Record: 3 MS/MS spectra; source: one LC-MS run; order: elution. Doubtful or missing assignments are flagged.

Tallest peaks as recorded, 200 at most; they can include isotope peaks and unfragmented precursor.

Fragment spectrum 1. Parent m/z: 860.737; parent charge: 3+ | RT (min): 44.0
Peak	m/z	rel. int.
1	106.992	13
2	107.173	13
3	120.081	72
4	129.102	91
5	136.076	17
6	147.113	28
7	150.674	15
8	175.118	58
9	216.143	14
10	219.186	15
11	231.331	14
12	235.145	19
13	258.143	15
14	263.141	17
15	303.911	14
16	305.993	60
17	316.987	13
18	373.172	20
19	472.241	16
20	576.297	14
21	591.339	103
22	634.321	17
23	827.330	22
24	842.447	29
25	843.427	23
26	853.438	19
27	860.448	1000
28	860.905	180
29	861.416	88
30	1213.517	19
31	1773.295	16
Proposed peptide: unidentified

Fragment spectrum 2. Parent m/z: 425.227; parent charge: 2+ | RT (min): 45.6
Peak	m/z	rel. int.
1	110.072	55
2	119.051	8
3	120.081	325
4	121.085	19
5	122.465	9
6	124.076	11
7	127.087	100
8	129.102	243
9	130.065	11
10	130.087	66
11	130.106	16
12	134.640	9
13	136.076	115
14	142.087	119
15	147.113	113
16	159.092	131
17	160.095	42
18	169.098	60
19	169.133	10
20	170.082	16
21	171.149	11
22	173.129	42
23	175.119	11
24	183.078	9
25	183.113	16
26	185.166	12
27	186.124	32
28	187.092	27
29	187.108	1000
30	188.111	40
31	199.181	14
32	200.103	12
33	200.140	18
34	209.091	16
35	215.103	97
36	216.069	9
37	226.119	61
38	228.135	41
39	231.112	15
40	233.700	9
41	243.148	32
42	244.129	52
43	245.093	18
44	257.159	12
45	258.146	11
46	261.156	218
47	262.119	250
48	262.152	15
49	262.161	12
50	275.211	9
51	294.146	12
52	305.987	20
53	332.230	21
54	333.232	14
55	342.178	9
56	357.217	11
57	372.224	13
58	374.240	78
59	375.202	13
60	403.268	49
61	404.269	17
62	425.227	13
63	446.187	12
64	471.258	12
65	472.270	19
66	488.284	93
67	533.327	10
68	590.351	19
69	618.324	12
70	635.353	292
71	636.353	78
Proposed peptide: DVFNINK
Probability correct: 0.90
Modified residues: none | Formula: C38H60N10O12 | Explained intensity: 71% | Species: Clostridioides difficile | Order taken from the database: D1-V2
Fragment assignments: 120.081 = Imm-F | 121.085 = Imm-F 13C | 129.102 = y1-H2O | 130.087 = y1-NH3 | 130.106 = y1-H2O 13C | 147.113 = y1 | 187.108 = a2 | 188.111 = a2 13C | 200.140 = internal NI-CO | 215.103 = b2 | 228.135 = internal NI | 243.148 = y2-H2O | 244.129 = y2-NH3 | 261.156 = y2 | 262.119 = internal FN | 262.161 = y2 13C | 342.178 = internal NIN | 357.217 = y3-NH3 | 374.240 = y3 | 375.202 = internal FNI | 425.227 = parent²⁺ | 471.258 = y4-NH3 | 488.284 = y4 | 618.324 = y5-NH3 | 635.353 = y5 | 636.353 = y5 13C

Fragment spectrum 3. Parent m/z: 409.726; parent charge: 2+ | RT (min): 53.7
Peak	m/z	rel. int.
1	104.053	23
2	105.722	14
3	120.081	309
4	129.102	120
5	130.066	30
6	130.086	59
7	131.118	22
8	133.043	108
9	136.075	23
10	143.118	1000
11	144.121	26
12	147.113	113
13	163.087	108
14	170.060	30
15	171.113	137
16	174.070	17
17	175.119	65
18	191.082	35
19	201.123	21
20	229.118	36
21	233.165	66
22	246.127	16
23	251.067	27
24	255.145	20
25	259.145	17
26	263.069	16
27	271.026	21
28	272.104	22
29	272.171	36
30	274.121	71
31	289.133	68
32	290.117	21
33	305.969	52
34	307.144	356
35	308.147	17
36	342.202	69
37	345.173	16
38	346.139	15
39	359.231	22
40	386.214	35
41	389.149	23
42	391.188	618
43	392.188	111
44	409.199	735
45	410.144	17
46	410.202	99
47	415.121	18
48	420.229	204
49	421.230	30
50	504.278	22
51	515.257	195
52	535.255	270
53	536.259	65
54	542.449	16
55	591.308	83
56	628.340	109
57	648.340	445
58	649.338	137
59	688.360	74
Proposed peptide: GILDLC[Carbamidomethyl]K
Probability correct: 0.90
Modified residues: carbamidomethylation on C6 | Formula: C35H63N9O11S | Explained intensity: 52% | Species: Clostridioides difficile | Order taken from the database: G1-I2
Fragment assignments: 129.102 = y1-H2O | 130.086 = y1-NH3 | 133.043 = Imm-C(cam) | 143.118 = a2 | 144.121 = a2 13C | 147.113 = y1 | 171.113 = b2 | 201.123 = internal LD-CO | 229.118 = internal LD | 246.127 = internal LC[Carbamidomethyl]-CO | 274.121 = internal LC[Carbamidomethyl] | 289.133 = y2-H2O | 290.117 = y2-NH3 | 307.144 = y2 | 308.147 = y2 13C | 342.202 = internal ILD | 389.149 = internal DLC[Carbamidomethyl] | 420.229 = y3 | 421.230 = y3 13C | 535.255 = y4 | 536.259 = y4 13C | 648.340 = y5 | 649.338 = y5 13C

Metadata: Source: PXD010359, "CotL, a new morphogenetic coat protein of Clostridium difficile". The origin of the sample is Clostridioides difficile 630. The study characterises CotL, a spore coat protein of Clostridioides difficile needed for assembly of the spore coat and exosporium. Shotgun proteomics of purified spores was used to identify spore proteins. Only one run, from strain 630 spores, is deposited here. Proteolysis was carried out with trypsin. Run on Q Exactive HF, fragmented with HCD.